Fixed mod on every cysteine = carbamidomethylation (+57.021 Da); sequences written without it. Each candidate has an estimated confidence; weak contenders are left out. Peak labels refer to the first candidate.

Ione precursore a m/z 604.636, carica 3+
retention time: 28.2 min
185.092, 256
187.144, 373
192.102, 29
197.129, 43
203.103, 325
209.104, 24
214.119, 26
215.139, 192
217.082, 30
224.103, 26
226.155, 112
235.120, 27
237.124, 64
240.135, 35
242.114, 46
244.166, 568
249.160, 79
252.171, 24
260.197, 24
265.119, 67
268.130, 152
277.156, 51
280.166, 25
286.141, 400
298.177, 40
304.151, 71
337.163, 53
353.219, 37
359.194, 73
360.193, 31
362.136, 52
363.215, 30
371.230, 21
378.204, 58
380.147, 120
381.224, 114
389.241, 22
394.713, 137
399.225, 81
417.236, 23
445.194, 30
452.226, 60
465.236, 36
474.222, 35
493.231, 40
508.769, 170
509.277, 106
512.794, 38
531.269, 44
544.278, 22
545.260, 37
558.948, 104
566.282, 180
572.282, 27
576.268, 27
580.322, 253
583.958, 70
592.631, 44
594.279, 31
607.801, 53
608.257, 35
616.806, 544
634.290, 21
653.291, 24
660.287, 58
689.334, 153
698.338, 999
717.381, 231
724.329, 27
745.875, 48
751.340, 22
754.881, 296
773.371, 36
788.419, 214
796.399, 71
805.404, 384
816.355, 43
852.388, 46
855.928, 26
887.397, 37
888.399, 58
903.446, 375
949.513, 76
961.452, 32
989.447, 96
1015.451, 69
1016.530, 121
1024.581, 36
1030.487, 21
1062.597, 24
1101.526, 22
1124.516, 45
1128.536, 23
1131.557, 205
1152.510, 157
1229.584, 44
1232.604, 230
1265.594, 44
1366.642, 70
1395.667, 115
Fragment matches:
y12++ 698.338
y2 244.166
y11++ 616.806
b3-H2O 286.141
y14++ 805.404
y8 903.446
internal-TL-CO 187.144
b2 203.103
y13++ 754.881
b2-H2O 185.092
y5 580.322
y6 717.381
y11 1232.604
y7 788.419
y10 1131.557
internal-TL 215.139
y10++ 566.282
y9++ 508.769
y12-H2O++ 689.334
y7++ 394.713
y9 1016.530
internal-YTD 380.147
y12 1395.667
y3 381.224
y2-H2O 226.155
b4-H2O 399.225
internal-LY-CO 249.160
y6++ 359.194
b3 304.151
y14-H2O++ 796.399
internal-YT 265.119
internal-YT-CO 237.124
y8++ 452.226
internal-TLY 378.204
internal-HAQ 337.163
y11-H2O++ 607.801
internal-YTD-H2O 362.136
internal-LY 277.156
y13-H2O++ 745.875
internal-TL-H2O 197.129
internal-LYTD 493.231
internal-HAQH 474.222
internal-TLY-H2O 360.193
y3-H2O 363.215
internal-TD 217.082
internal-TDID 445.194
internal-HP 235.120
y15++ 855.928
internal-AH 209.104
b4 417.236
ID: TTTLYTDIDAHAQHPK (99%)
Mods: none
Molecular formula: C79H122N22O27
Bond coverage: 13 of 15
Source protein: Acetyl-CoA hydrolase (CTHT_0015140, G0S1X1)
Protein positions: 720-735
Species: Chaetomium thermophilum
Neutral mass: 1810.886 Da
Probable second peptide in the scan: AIPREPVGEIK, charge 2, m/z 604.85; its peaks: y2 260.197, y3 389.241, b9 949.513, y9 1024.581, b10 1062.597

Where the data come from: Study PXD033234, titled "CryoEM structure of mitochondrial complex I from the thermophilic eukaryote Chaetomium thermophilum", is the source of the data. Sample organism: Thermochaetoides thermophila. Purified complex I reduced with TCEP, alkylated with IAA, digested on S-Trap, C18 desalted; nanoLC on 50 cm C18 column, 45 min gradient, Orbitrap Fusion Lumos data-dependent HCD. Sample conditions: material: purified mitochondrial complex I. Peptides were produced with trypsin as the protease. Measured on Orbitrap Fusion Lumos (HCD).